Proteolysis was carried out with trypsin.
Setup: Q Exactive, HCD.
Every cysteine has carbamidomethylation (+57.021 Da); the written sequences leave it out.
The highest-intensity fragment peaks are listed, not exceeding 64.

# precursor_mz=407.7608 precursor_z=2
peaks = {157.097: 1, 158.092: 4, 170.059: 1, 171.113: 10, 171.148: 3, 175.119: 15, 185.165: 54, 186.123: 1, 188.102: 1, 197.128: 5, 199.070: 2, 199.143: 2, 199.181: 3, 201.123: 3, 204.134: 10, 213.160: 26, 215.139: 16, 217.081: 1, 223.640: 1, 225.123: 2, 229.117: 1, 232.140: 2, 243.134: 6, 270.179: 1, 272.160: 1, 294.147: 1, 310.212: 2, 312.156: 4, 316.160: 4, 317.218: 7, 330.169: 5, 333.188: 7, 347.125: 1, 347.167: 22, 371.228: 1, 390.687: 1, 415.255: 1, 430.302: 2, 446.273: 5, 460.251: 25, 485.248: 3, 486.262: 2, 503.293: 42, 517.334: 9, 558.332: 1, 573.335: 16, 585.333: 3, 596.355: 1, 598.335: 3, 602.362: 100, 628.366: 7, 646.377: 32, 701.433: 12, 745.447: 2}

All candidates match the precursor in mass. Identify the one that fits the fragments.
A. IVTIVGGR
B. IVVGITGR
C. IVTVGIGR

B fits best.

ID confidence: 99%
Assignments:
y1 +R 175.119
y2 +G 232.140
y3 +T 333.188
y4 +I 446.273
y4++ 223.640
y5 +G 503.293
y6 +V 602.362
y7 +V 701.433
b2 +IV 213.160
y1-NH3 158.092
y3-NH3 316.160
y5-NH3 486.262
y6-NH3 585.333
a2 185.165
internal-VG 157.097
internal-GI 171.113
internal-VV-CO 171.148
internal-IT-H2O 197.128
internal-VV 199.143
internal-IT 215.139
internal-VGI 270.179
internal-GIT 272.160
internal-VGIT 371.228